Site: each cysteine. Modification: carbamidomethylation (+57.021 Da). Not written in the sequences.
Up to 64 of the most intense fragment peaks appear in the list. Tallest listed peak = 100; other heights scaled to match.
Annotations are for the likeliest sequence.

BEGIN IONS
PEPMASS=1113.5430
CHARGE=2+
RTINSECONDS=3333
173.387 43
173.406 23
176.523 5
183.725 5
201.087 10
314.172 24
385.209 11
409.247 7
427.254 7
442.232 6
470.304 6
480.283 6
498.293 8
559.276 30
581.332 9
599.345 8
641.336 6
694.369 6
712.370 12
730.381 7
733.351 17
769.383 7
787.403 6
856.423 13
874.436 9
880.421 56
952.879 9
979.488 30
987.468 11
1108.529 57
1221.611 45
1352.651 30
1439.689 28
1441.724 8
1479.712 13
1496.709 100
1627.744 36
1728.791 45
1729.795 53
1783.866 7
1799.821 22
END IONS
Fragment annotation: 733.351 = y6, 880.421 = y7 +F, 979.488 = y8 +V, 1108.529 = y9 +E, 1221.611 = y10 +I, 1352.651 = y11 +M, 1439.689 = y12 +S, 1496.709 = y13 +G, 1627.744 = y14 +M, 1728.791 = y15 +T, 1799.821 = y16 +A, 201.087 = b2 +EA, 314.172 = b3 +L, 427.254 = b4 +L, 498.293 = b5 +A, 599.345 = b6 +T, 730.381 = b7 +M, 787.403 = b8 +G, 874.436 = b9 +S, 409.247 = b4-H2O, 480.283 = b5-H2O, 581.332 = b6-H2O, 712.370 = b7-H2O, 769.383 = b8-H2O, 856.423 = b9-H2O, 987.468 = b10-H2O, 1729.795 = y15 M+1
Suggested sequence: EALLATMGSMIEVFNSEVER
Reliability: 99%
PTMs: none
Molecular formula: C95H156N24O33S2
Error: +0.3 ppm
Backbone bonds with an ion: 13 of 19
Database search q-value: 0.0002
Organism: Ferrimicrobium acidiphilum
Precursor neutral mass: 2225.071 Da
Order not fixed by the main ion series: E1-A2, N15-R20

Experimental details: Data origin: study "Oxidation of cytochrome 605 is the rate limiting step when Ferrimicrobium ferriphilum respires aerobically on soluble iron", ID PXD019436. The sample analysed here came from Ferrimicrobium acidiphilum DSM 19497. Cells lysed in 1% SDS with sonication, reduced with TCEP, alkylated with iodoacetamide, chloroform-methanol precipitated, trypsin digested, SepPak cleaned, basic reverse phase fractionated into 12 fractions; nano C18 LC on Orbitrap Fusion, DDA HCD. Sample details: run type: fraction series; strain: DSM 19497; material: cells; fraction: basic reverse phase fraction 03. The digesting enzyme was trypsin. Run on Orbitrap Fusion, fragmented with HCD.